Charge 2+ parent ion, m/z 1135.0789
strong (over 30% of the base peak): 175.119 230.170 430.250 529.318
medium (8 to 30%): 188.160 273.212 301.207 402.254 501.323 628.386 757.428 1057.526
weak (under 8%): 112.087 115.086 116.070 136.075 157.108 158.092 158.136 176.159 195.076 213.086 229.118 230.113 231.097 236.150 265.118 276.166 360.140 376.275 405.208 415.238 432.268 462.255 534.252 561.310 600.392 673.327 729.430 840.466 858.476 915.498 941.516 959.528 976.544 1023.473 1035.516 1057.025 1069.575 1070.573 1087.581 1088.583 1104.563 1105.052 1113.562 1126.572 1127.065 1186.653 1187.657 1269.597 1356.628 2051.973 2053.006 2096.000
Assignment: [TMT6plex]-AEVVETTQVYTEEETRR (prob. 99%)
Chemical formula: C93[13C]4H158N25[15N]O36 | Theoretical neutral mass: 2268.1437 Da | Precursor mass error: -0.2 ppm | Backbone bonds with an ion: 12 of 16 | Protein match: Plectin (PLEC, Q15149) | Residues: 3686-3702 | Protein's organism: Homo sapiens | Order not shown by the fragments: Y10-E13, T15-R16
Peak assignments:
- b2, 430.250
- y1, 175.119
- intact tag, 230.170
- b3, 529.318
- b1, 301.207
- b5, 757.428
- b4, 628.386
- a2, 402.254
- a3, 501.323
- a1, 273.212
- b8 M+1, 1088.583
- parent-NH3²⁺ M+1, 1127.065
- b9 M+1, 1187.657
- b6, 858.476
- b8, 1087.581
- Imm-R-NH3, 112.087
- b9, 1186.653
- b6-H2O, 840.466
- y3, 432.268
- y1-NH3, 158.092
- a4, 600.392
- b8-H2O M+1, 1070.573
- b7, 959.528
- y1-H2O, 157.108
- b7-H2O, 941.516
- a5, 729.430
- parent-NH3²⁺, 1126.572
- b8-H2O, 1069.575
- ET internal, 231.097
- TQ internal, 230.113
- EV internal, 229.118
- y3-NH3, 415.238
- y4, 561.310
- ET-H2O internal, 213.086
- TEE internal, 360.140
- Imm-Y, 136.075
- y5-NH3, 673.327
- YT internal, 265.118

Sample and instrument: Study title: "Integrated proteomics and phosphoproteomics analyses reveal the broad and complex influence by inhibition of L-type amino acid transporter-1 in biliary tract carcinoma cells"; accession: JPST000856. Sample: Homo sapiens. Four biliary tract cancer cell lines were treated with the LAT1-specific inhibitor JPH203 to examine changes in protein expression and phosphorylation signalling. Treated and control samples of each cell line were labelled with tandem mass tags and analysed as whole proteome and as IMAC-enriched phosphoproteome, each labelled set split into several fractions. Experimental condition: strain: KKU-213; material: biliary tract cancer cells; extract: whole proteome. The sample was digested using trypsin. Instrument: Q Exactive.